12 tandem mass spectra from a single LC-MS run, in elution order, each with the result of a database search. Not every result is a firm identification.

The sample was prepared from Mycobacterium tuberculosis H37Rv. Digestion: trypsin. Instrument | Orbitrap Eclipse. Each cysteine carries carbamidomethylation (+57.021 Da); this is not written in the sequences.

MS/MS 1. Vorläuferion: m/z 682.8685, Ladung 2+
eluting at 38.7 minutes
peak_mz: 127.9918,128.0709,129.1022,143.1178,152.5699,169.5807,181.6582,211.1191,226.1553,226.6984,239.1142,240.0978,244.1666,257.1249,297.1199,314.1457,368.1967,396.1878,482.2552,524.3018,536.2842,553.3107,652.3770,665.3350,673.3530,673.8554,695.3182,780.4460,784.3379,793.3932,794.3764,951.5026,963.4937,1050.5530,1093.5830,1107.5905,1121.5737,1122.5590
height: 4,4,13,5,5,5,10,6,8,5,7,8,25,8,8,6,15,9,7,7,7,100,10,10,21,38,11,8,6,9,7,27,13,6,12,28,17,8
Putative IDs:
1. GPVRNPNLDSAPK [90%]
Formula: C58H97N19O19
Theoretical neutral mass: 1363.7208 Da
Neutral mass: 1363.722 Da
Fragment ions:
244.1666,y2
524.3018,b5
368.1967,b7 2+
963.4937,b9
482.2552,b9 2+
1050.5530,b10
1121.5737,b11
129.1022,y1-H2O
1093.5830,y10-H2O
226.1553,a3
673.8554,precursor-H2O 2+

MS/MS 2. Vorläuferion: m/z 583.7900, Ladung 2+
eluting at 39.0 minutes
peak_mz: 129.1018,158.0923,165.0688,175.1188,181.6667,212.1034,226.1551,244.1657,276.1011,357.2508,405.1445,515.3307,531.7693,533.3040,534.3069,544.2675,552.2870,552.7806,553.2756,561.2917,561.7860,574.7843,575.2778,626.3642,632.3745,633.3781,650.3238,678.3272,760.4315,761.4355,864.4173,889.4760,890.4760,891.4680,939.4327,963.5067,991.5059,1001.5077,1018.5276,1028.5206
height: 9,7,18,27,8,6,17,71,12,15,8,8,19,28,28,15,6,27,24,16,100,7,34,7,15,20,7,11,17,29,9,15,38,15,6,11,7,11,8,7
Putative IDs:
1. RATEGYWAGR [90%]
Formula: C51H75N17O15
Theoretical neutral mass: 1165.5629 Da
Neutral mass: 1165.565 Da
Fragment ions:
175.1188,y1
939.4327,y8
678.3272,b6
158.0923,y1-NH3
650.3238,a6
574.7843,precursor-H2O 2+
575.2778,precursor-NH3 2+
Apparently also in the isolation window: M[+15.9949]QEQVSASLR (2+), giving b2 276.1011, b3 405.1445, y5 533.3040, y6 632.3745, y7 760.4315, y8 889.4760

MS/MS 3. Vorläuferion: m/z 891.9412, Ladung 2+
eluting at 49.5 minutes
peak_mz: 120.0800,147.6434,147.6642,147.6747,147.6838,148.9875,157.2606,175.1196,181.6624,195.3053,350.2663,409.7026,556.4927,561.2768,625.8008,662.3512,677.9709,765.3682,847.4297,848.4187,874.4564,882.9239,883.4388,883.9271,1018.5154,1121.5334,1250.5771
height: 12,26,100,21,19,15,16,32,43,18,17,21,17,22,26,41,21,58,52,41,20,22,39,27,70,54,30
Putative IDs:
1. ALRDGHDAVADEIASSR [90%]
Formula: C72H119N25O28
Theoretical neutral mass: 1781.8656 Da
Neutral mass: 1781.868 Da
Fragment ions:
175.1196,y1
662.3512,y6
848.4187,y8
1018.5154,y10
765.3682,b7
1121.5334,b11
561.2768,b11 2+
1250.5771,b12
625.8008,b12 2+
847.4297,y16-H2O 2+
409.7026,b8-H2O 2+
882.9239,precursor-H2O 2+
883.4388,precursor-NH3 2+

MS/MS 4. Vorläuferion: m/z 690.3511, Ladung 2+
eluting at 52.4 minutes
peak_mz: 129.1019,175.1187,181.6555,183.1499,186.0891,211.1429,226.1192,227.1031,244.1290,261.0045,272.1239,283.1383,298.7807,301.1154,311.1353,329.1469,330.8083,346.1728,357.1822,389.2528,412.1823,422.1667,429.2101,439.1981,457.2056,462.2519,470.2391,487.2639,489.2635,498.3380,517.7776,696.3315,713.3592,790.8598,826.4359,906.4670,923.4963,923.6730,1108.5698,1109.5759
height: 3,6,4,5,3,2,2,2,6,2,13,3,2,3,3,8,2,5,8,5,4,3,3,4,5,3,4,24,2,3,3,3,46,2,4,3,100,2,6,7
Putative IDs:
1. DGVGQPLPEPASRG [90%]
Formula: C58H94N18O21
Theoretical neutral mass: 1378.6841 Da
Neutral mass: 1378.688 Da
Fragment ions:
487.2639,y5
713.3592,y7
357.1822,y7 2+
826.4359,y8
923.4963,y9
462.2519,y9 2+
1108.5698,y11
272.1239,b3
329.1469,b4
457.2056,b5
470.2391,y5-NH3
696.3315,y7-NH3
906.4670,y9-NH3
311.1353,b4-H2O
439.1981,b5-H2O
244.1290,a3
429.2101,a5
183.1499,int. PL-CO
186.0891,int. GQ
211.1429,int. PL
226.1192,int. QP
227.1031,int. PE
283.1383,int. GQP
1109.5759,y11 13C

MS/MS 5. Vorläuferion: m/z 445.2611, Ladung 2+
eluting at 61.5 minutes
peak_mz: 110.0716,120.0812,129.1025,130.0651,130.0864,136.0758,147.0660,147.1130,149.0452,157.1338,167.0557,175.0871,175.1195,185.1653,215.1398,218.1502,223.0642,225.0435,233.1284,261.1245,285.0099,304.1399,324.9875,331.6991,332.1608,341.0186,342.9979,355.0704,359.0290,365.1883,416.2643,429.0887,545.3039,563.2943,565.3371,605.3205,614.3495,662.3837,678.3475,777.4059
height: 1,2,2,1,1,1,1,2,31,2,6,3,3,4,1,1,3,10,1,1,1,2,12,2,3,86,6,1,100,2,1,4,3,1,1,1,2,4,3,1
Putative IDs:
1. GGIPYAIAK [90%]
Formula: C42H68N10O11
Theoretical neutral mass: 888.5069 Da
Neutral mass: 888.508 Da
Fragment ions:
147.1130,y1
218.1502,y2
565.3371,y5
662.3837,y6
331.6991,y6 2+
129.1025,y1-H2O
130.0864,y1-NH3
136.0758,Imm-Y

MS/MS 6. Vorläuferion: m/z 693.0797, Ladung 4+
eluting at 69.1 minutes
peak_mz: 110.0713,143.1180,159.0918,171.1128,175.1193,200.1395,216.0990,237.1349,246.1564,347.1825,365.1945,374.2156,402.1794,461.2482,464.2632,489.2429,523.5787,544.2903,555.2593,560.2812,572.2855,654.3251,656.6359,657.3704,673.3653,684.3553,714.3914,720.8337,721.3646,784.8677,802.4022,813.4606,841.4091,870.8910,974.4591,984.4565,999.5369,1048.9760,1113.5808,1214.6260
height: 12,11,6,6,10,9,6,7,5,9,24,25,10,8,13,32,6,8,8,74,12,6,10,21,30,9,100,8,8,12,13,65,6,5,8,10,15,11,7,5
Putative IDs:
1. NLHVWAGECHVHAGINGDELADQAR [99%]
Formula: C117H177N39O38S
Theoretical neutral mass: 2768.2837 Da
Neutral mass: 2768.290 Da
Fragment ions:
175.1193,y1
246.1564,y2
374.2156,y3
489.2429,y4
560.2812,y5
673.3653,y6
802.4022,y7
974.4591,y9
365.1945,b3
464.2632,b4
402.1794,b10 3+
720.8337,b12 2+
784.8677,b14 2+
523.5787,b14 3+
841.4091,b15 2+
984.4565,b18 2+
656.6359,b18 3+
1048.9760,b19 2+
347.1825,b3-H2O
200.1395,a2
237.1349,int. HV
110.0713,Imm-H
159.0918,Imm-W
Apparently also in the isolation window: AVTNWVGPVGTGAR (2+), giving b2 171.1128, y5 461.2482, b5 572.2855, y7 657.3704, y8 714.3914, y9 813.4606, y10 999.5369, y11 1113.5808, y12 1214.6260

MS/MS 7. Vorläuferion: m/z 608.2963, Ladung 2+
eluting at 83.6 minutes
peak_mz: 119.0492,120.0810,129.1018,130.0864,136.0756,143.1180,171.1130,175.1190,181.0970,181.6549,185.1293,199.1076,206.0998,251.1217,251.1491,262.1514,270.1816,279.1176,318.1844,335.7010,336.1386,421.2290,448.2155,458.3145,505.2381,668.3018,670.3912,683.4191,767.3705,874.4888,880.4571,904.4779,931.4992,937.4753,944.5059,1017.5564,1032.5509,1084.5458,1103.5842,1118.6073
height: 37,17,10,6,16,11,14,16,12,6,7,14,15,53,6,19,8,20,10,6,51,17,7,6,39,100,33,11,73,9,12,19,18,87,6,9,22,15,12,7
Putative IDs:
1. MFGLVYGGESR [99%]
Formula: C54H82N14O16S
Theoretical neutral mass: 1214.5754 Da
Neutral mass: 1214.578 Da
Fragment ions:
175.1190,y1
262.1514,y2
448.2155,y4
505.2381,y5
668.3018,y6
767.3705,y7
880.4571,y8
937.4753,y9
1084.5458,y10
279.1176,b2
336.1386,b3
251.1217,a2
143.1180,int. GL-CO
171.1130,int. GL
270.1816,int. GLV
318.1844,int. FGL
120.0810,Imm-F
136.0756,Imm-Y

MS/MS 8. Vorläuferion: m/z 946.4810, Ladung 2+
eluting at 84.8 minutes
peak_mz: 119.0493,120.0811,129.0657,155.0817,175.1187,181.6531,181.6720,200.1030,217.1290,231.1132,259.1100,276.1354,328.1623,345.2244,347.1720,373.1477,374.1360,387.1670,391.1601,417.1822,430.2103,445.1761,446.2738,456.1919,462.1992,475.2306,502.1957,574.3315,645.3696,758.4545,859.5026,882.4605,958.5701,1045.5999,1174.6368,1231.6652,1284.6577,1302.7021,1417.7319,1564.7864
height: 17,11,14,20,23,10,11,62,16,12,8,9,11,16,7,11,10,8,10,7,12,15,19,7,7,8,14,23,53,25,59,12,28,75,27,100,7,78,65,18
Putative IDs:
1. GAAQFDAGESVTLAQTGLR [99%]
Formula: C80H130N24O29
Theoretical neutral mass: 1890.9436 Da
Neutral mass: 1890.947 Da
Fragment ions:
175.1187,y1
345.2244,y3
446.2738,y4
574.3315,y5
645.3696,y6
758.4545,y7
859.5026,y8
958.5701,y9
1045.5999,y10
1174.6368,y11
1231.6652,y12
1302.7021,y13
1417.7319,y14
1564.7864,y15
129.0657,b2
200.1030,b3
328.1623,b4
475.2306,b5
276.1354,int. QF
347.1720,int. AQF
391.1601,int. QFD
462.1992,int. AQFD
120.0811,Imm-F

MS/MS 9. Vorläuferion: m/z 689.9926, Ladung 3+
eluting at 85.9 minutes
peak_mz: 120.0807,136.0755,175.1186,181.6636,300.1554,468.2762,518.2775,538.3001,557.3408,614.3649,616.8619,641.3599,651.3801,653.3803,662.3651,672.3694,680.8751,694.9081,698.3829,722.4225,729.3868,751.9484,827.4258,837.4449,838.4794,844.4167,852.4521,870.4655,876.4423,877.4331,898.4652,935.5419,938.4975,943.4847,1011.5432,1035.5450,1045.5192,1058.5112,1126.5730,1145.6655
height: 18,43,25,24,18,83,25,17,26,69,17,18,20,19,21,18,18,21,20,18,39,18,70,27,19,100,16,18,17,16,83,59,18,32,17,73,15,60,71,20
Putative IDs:
1. TMQDGEGSGVAPTDALSLYR [90%]
Formula: C86H138N24O33S
Theoretical neutral mass: 2066.9579 Da
Neutral mass: 2066.956 Da
Fragment ions:
175.1186,y1
538.3001,y4
651.3801,y5
722.4225,y6
837.4449,y7
938.4975,y8
1035.5450,y9
518.2775,y9 2+
300.1554,int. DAL
136.0755,Imm-Y

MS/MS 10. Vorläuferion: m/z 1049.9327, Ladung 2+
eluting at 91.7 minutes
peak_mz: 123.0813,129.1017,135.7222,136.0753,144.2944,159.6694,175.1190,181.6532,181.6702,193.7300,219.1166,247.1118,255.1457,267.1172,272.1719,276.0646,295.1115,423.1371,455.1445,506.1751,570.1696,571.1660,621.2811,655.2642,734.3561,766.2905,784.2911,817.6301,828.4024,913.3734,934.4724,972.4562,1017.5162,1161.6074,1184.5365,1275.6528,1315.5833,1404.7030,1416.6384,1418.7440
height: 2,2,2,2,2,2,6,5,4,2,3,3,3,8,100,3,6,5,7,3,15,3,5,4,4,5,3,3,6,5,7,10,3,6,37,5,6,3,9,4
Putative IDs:
1. M[+15.9949]FCDITMPDGSPSWADPR [90%]
Formula: C89H131N23O30S3
Theoretical neutral mass: 2097.8594 Da
Neutral mass: 2097.851 Da
Fragment ions:
175.1190,y1
272.1719,y2
828.4024,y7
972.4562,y9
1184.5365,y11
1315.5833,y12
1416.6384,y13
295.1115,b2
455.1445,b3
570.1696,b4
784.2911,b6
255.1457,y2-NH3
506.1751,b4-CH4SO
766.2905,b6-H2O
267.1172,a2
276.0646,int. CD
423.1371,int. FCD

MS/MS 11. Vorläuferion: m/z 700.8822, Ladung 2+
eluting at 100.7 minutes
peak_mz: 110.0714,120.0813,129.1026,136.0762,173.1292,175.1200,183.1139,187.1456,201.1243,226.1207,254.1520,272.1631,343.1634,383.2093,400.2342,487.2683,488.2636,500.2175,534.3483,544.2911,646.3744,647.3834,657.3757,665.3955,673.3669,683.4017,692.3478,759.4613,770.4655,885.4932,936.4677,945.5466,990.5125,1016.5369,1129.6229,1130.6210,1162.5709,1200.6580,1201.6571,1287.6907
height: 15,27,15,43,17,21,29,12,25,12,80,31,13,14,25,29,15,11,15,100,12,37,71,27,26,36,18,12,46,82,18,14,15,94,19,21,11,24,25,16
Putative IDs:
1. ISALMDLLGSPQR [99%]
Formula: C60H105N17O19S
Theoretical neutral mass: 1399.7493 Da
Neutral mass: 1399.750 Da
Fragment ions:
175.1200,y1
400.2342,y3
487.2683,y4
544.2911,y5
657.3757,y6
770.4655,y7
885.4932,y8
1016.5369,y9
1129.6229,y10
1200.6580,y11
1287.6907,y12
201.1243,b2
272.1631,b3
383.2093,y3-NH3
183.1139,b2-H2O
254.1520,b3-H2O
173.1292,a2
226.1207,int. PQ
1130.6210,y10 13C
1201.6571,y11 13C

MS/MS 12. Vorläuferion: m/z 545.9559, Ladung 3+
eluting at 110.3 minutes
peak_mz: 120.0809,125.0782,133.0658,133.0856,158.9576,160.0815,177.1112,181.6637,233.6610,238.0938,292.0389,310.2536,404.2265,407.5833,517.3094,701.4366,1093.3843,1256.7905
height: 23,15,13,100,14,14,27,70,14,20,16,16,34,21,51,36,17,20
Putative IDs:
1. MGSNAEFVVALLAASR [60%]
Neutral mass: 1634.846 Da
Fragment ions:
404.2265,y4
517.3094,y5
701.4366,y7
120.0809,Imm-F